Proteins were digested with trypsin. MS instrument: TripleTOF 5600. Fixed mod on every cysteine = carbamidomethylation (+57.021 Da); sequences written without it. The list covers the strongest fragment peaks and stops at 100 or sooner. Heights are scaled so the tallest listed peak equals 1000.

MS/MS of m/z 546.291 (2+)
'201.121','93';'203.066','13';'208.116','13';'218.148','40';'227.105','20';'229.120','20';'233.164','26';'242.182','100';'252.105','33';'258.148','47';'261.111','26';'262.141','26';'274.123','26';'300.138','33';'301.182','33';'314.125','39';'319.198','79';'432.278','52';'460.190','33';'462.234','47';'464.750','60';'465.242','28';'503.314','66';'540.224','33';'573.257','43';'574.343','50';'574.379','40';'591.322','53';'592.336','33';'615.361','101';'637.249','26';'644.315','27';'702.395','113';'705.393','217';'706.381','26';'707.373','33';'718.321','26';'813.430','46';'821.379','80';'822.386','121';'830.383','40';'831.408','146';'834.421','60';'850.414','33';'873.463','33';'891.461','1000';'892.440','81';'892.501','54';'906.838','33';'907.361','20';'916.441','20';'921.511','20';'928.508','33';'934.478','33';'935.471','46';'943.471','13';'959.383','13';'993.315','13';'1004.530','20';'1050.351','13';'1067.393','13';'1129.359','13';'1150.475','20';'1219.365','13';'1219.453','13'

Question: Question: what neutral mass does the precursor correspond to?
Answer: A neutral mass of 1090.567 Da follows from (m/z − 1.00728) × 2.

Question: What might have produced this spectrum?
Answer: SIGEMAALTAK
Assignment confidence: 99%

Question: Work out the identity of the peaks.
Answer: 201.121 (b2+), 218.148 (y2+), 258.148 (b3+), 301.182 (y3-H2O+), 319.198 (y3+), 432.278 (y4+), 503.314 (y5+), 574.343 (y6+), 705.393 (y7+), 834.421 (y8+), 873.463 (y9-H2O+), 891.461 (y9+), 1004.530 (y10+)

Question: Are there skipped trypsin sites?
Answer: None present.

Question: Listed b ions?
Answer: b2 and b3.